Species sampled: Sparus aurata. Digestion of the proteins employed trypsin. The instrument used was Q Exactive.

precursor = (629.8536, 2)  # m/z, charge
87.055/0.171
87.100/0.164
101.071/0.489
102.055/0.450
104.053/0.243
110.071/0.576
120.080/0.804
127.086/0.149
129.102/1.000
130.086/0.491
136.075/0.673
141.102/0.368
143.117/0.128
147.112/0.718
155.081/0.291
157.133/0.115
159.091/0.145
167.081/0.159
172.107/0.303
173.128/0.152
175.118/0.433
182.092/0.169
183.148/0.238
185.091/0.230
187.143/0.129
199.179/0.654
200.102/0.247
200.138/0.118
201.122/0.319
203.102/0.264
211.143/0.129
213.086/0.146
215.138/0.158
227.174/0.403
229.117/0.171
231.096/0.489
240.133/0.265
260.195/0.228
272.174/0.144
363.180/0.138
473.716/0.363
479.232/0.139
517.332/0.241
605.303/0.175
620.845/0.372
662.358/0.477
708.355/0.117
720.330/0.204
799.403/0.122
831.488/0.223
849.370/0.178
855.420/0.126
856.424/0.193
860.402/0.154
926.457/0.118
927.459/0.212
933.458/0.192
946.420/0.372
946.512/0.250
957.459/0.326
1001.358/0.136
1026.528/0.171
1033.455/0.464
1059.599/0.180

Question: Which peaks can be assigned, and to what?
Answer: {"147.11": "y1", "260.20": "y2", "517.33": "y5", "831.49": "y8", "946.51": "y9", "1059.60": "y10", "200.10": "b2", "129.10": "y1-H2O", "130.09": "y1-NH3", "182.09": "b2-H2O", "101.07": "a1", "172.11": "a2", "620.85": "p-H2O 2+", "87.06": "immonium N"}

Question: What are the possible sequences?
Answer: QALDSNLGSLIK - very strong